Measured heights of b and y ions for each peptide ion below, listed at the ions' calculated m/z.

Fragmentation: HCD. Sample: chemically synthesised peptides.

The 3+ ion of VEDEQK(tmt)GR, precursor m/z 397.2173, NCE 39
175.119	15	y1
229.118	9	b2
232.140	7	y2
295.203	7	y3²⁺
359.232	19	y4²⁺
423.753	78	y5²⁺
481.267	100	y6²⁺
545.788	99	y7²⁺

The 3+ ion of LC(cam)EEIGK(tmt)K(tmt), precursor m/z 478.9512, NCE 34
274.122	13	b2
367.270	3	y2²⁺
376.276	5	y1
395.781	45	y3²⁺
403.165	3	b3
452.323	33	y4²⁺
516.845	44	y5²⁺
532.207	2	b4
581.366	100	y6²⁺
661.381	30	y7²⁺

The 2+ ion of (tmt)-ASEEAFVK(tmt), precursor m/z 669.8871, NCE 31
301.207	62	b1
376.276	100	y1
388.239	22	b2
475.344	44	y2
517.282	38	b3
622.413	41	y3
646.325	62	b4
693.450	60	y4
717.362	52	b5
822.492	37	y5
864.430	59	b6
951.535	18	y6
963.498	54	b7
1038.567	53	y7

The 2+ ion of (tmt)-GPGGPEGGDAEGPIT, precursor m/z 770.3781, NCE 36
120.066	1	y1
233.150	6	y2
287.192	16	b1
330.202	26	y3
384.244	3	b2
387.224	14	y4
441.266	23	b3
498.287	73	b4
595.340	2	b5
724.383	61	b6
781.404	19	b7
838.426	15	b8
953.453	100	b9
1024.490	37	b10
1153.532	67	b11
1210.554	81	b12

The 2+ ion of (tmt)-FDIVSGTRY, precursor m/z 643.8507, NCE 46
182.081	3	y1
338.182	3	y2
377.239	9	b1
439.230	1	y3
492.266	100	b2
496.251	3	y4
553.314	2	b8²⁺
583.283	4	y5
605.350	40	b3
682.352	4	y6
704.418	14	b4
791.450	7	b5
795.436	15	y7
848.472	4	b6
910.463	3	y8
949.519	3	b7

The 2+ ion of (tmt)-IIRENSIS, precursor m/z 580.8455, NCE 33
106.050	2	y1
219.134	5	y2
343.254	12	b1
371.245	13	b4²⁺
428.266	13	b5²⁺
456.338	6	b2
471.782	58	b6²⁺
528.324	100	b7²⁺
705.353	4	y6
818.437	11	y7
942.557	8	b6

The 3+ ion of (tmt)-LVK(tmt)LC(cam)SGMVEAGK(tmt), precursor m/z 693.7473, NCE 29
217.152	1	y2²⁺
343.254	43	b1
376.276	46	y1
400.294	31	b3²⁺
433.297	57	y2
442.323	29	b2
456.836	25	b4²⁺
504.334	74	y3
536.851	38	b5²⁺
580.367	40	b6²⁺
608.878	77	b7²⁺
633.377	85	y4
674.398	100	b8²⁺
723.932	56	b9²⁺
732.445	61	y5
788.454	62	b10²⁺
799.581	10	b3
819.460	22	y11²⁺
823.972	23	b11²⁺
852.483	8	b12²⁺
863.486	21	y6
868.994	36	y12²⁺
912.665	6	b4
920.507	24	y7
1007.539	31	y8
1072.695	3	b5
1159.727	3	b6
1167.570	26	y9
1216.749	6	b7
1280.654	16	y10
1347.789	10	b8
1446.858	4	b9
1575.900	6	b10

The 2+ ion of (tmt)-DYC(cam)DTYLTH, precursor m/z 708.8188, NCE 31
156.077	100	y1
257.124	45	y2
345.197	10	b1
370.208	6	y3
508.260	4	b2
634.320	4	y5
668.291	4	b3
783.318	27	b4
884.366	28	b5
1047.429	39	b6
1160.513	31	b7
1261.561	19	b8